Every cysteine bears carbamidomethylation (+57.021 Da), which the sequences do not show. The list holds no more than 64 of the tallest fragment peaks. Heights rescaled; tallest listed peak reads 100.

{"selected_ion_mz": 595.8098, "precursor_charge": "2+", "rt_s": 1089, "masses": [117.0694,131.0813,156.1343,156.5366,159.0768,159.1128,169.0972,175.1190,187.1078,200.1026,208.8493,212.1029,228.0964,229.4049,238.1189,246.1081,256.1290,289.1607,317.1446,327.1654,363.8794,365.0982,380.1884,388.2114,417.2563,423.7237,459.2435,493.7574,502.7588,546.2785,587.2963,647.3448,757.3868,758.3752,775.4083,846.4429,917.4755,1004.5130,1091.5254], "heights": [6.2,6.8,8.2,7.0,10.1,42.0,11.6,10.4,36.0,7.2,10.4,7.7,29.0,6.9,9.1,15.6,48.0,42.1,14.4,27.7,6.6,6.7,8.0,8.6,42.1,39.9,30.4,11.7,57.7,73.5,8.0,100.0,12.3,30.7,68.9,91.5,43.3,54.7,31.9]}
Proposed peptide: VSSAAQTEKGGR
ID confidence: 99%
Next best: none
Formula: C47H83N17O19
Error: -0.1 ppm
Explained intensity: 93%
Bond coverage: 9 of 11
Protein: Glutaryl-CoA dehydrogenase, mitochondrial (GCDH, Q92947)
Protein positions: 24-35
Measured neutral mass: 1189.605 Da
Peptide ends: one end was not made by the enzyme
Residues whose order the peaks leave open: T7-E8
Labelled peaks:
- 647.3448: y6
- 846.4429: y8
- 546.2785: y11(2+)
- 775.4083: y7
- 502.7588: y10(2+)
- 1004.5130: y10
- 256.1290: b3-H2O
- 917.4755: y9
- 417.2563: y4
- 289.1607: y3
- 159.1128: a2
- 423.7237: y8(2+)
- 187.1078: b2
- 1091.5254: y11
- 758.3752: y7-NH3
- 459.2435: y9(2+)
- 228.0964: internal-SSA-H2O
- 327.1654: b4-H2O
- 246.1081: internal-SSA
- 317.1446: internal-SSAA
- 757.3868: y7-H2O
- 493.7574: y10-H2O(2+)
- 169.0972: b2-H2O
- 175.1190: y1
- 159.0768: internal-SA
- 388.2114: y7(2+)
- 587.2963: precursor-NH3(2+)
- 200.1026: internal-AQ
- 131.0813: internal-SA-CO

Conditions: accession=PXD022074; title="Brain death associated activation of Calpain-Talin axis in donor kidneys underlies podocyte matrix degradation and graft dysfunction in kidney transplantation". This one is from Homo sapiens. The sample: run type: fraction series; material: kidney cortex biopsy, pooled; fraction: gel slice 14. Peptides were produced with trypsin as the protease. What were the spectra measured on? Q Exactive HF.